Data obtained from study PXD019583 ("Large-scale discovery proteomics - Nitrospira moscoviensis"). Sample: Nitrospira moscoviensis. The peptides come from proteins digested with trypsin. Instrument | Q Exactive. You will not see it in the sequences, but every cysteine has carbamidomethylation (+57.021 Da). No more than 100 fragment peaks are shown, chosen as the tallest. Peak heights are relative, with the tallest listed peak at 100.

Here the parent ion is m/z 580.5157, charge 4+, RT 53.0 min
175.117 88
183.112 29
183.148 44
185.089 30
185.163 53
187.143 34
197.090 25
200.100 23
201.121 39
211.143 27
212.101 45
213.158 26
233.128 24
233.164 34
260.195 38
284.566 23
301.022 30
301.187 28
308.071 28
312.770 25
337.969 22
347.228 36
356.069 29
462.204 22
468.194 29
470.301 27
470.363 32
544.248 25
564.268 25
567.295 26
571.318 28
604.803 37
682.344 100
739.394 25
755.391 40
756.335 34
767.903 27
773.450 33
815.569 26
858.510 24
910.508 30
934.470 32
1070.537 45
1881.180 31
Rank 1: IDCCM[Oxidation]FIGVHCHQANLSLK
Estimated probability: 90%
Chemical formula: C97H155N29O29S4
Calculated monoisotopic mass: 2318.0428 Da
Precursor mass error: -3.9 ppm
Matched intensity: 22%
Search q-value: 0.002
From protein: Pyruvate:ferredoxin oxidoreductase delta subunit (PorD) (porD, A0A0K2G8I3)
Protein positions: 132-150
Taxon: Nitrospira moscoviensis
Order not shown by the fragments: I1-I7, G8-H10, Q13-L16, L18-K19
Marked peaks:
201.121 → a2
260.195 → y2
347.228 → y3
682.344 → y12 2+
773.450 → y7
910.508 → y8
1070.537 → y9